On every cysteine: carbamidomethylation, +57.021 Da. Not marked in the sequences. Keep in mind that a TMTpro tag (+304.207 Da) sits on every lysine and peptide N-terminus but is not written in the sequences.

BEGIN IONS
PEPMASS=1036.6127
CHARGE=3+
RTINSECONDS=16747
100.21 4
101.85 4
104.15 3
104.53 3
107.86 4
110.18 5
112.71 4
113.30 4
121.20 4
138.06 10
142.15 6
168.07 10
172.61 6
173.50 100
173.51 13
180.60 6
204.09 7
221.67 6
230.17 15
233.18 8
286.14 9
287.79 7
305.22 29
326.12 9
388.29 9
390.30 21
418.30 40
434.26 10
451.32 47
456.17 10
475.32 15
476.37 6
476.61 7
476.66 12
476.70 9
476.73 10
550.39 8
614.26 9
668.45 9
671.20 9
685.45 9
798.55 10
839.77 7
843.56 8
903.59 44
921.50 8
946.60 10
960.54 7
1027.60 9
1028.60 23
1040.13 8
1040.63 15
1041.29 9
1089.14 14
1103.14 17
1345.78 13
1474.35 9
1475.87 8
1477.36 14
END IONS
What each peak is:
451.32,y_1 +K
903.59,y_5
668.45,y_6(2+) +K
946.60,y_11(2+)
1040.63,y_13(2+) +ST
1345.78,y_19(2+)
418.30,b_1 +I
475.32,b_2 +G
685.45,b_4 +PI
798.55,b_5 +L
1028.60,b_7 +DN(deam)
1103.14,b_15(2+)
1089.14,y_14-H2O(2+)
390.30,a_1
305.22,cleaved tag
Proposed sequence: IGPILDN(deam)STLQSEVKPILEK 0.90
Mods: deamidation on N7
Calculated monoisotopic mass: 3106.8311 Da
Error: -4.8 ppm
Share of listed intensity explained: 42%
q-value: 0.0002
Source protein: Serine/threonine-protein phosphatase 2A 65 kDa regulatory subunit A alpha isoform (Ppp2r1a, Q76MZ3)
Location: 547-566
Species: Mus musculus
Neutral mass: 3106.816 Da

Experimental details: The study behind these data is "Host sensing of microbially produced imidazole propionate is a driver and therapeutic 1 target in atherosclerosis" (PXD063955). The sample was prepared from Mus musculus. Proteins were proteolysed with trypsin. Instrument used: Orbitrap Fusion. Fragmentation used: HCD.